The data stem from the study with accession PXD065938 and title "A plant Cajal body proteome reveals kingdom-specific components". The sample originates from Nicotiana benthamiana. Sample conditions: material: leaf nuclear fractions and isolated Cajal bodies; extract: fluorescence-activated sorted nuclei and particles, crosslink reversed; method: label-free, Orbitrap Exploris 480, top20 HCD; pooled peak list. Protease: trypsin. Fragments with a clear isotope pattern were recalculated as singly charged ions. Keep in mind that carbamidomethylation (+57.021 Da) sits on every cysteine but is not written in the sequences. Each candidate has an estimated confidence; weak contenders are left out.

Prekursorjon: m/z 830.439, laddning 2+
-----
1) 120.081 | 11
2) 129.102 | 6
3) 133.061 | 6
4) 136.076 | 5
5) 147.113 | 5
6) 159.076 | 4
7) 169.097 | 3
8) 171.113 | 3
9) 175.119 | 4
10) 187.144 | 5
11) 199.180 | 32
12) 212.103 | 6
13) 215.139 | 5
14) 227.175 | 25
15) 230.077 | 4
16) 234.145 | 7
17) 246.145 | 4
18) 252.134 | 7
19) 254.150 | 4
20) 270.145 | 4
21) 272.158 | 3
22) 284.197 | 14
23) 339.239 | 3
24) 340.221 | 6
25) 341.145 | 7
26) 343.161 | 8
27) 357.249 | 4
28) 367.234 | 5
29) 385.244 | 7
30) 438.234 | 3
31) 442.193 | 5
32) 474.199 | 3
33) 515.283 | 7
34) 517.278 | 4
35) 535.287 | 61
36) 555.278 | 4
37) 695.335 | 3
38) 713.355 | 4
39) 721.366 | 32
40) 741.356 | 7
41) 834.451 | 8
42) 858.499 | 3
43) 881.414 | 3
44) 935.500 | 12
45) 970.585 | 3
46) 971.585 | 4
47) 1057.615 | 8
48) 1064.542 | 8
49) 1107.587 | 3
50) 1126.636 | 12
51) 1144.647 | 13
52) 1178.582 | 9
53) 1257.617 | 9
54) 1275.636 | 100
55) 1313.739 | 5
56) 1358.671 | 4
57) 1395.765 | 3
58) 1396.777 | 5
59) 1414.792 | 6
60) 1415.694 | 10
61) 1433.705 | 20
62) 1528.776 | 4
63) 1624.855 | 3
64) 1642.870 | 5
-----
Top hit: ILGTPNETIWPGFSK, near certain, 99%
Modified residues: none | Chemical formula: C78H118N18O22 | Theoretical neutral mass: 1658.8668 Da | Share of listed intensity explained: 76% | Cleavages seen: 12 of 14 | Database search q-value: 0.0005 | Stretches of unproven order: G12-F13
Peak annotations: F immonium = 120.081; y1-H2O = 129.102; y1 = 147.113; GT internal = 159.076; LG internal = 171.113; TI-CO internal = 187.144; a2 = 199.180; PN internal = 212.103; TI internal = 215.139; b2 = 227.175; y2 = 234.145; LGT-H2O internal = 254.150; LGT internal = 272.158; b3 = 284.197; PNE internal = 341.145; a4 = 357.249; b4-H2O = 367.234; b4 = 385.244; y4 = 438.234; TPNE internal = 442.193; y5-H2O = 517.278; y5 = 535.287; PNETI internal = 555.278; y6 = 721.366; PNETIW internal = 741.356; y7 = 834.451; y8 = 935.500; y9 = 1064.542; b10-H2O = 1107.587; y10 = 1178.582; y11-H2O = 1257.617; y11 = 1275.636; y12-H2O = 1358.671; y13-H2O = 1415.694; y13 = 1433.705; y14-H2O = 1528.776